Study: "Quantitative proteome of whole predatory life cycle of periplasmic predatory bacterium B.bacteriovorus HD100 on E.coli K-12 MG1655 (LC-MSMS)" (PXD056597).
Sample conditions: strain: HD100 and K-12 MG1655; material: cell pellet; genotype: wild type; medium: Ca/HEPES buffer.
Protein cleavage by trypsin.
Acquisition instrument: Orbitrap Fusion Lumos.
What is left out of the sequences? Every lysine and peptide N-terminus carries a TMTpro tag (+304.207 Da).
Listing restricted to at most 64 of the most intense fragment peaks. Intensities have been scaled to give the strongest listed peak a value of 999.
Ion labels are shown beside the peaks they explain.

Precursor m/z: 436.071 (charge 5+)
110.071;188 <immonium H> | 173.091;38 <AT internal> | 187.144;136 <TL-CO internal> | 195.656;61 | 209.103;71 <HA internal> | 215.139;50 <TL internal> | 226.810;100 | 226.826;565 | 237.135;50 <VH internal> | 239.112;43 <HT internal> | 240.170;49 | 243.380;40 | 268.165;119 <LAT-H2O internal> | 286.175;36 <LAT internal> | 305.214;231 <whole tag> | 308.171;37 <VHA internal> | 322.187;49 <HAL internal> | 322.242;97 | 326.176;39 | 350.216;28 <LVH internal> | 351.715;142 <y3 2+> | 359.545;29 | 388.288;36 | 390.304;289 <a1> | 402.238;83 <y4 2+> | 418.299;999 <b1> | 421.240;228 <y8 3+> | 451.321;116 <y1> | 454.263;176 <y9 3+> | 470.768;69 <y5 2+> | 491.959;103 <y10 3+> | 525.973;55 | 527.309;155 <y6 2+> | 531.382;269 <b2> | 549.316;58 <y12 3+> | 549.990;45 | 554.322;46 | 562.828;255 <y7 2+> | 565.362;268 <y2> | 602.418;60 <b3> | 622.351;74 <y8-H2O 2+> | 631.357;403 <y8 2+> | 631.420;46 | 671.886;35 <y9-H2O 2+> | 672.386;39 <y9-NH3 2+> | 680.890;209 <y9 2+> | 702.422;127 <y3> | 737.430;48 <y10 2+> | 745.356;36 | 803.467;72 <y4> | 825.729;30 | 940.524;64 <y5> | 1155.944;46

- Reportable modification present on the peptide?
  No.

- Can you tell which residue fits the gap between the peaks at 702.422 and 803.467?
  Subtraction gives 101.045, which matches the residue mass of threonine (T) (101.048).

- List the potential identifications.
  #1 ILATLVHALHTHNK (secure)